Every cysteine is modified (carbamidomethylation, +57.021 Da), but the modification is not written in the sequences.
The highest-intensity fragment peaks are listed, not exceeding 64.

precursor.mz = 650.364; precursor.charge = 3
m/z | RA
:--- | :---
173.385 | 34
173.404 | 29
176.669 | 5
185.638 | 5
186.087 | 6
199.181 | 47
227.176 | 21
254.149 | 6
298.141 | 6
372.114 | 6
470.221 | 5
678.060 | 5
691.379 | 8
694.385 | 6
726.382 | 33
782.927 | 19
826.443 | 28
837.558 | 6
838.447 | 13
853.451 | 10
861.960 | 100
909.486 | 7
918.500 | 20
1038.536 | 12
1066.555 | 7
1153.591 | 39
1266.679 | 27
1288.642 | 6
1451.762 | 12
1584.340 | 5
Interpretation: LLASIGQISDIFWETKK [secure, 99%]
Chemical formula: C91H145N21O26 | Theoretical neutral mass: 1948.0670 Da | Intensity explained: 75% | Bond coverage: 10 of 16 | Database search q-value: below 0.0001 | Source protein: Superoxide dismutase [Ni] (sodN, A0A0D8FWJ3) | Protein's organism: Ferrimicrobium acidiphilum | Peptide ends: one end was not made by the enzyme
Peak identities:
ion	m/z
y15^2	861.960
a2	199.181
y9	1153.591
y12^2	726.382
y14^2	826.443
y10	1266.679
b2	227.176
y16^2	918.500
y13^2	782.927
y6	838.447
y12	1451.762
y15-NH3^2	853.451
y5	691.379
y16-H2O^2	909.486
y8	1066.555
int. GQ	186.087

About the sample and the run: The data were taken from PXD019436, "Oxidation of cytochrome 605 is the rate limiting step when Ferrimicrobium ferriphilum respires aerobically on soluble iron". Species sampled: Ferrimicrobium acidiphilum DSM 19497. The sample was digested using trypsin. Acquisition details: instrument Orbitrap Fusion, fragmentation HCD.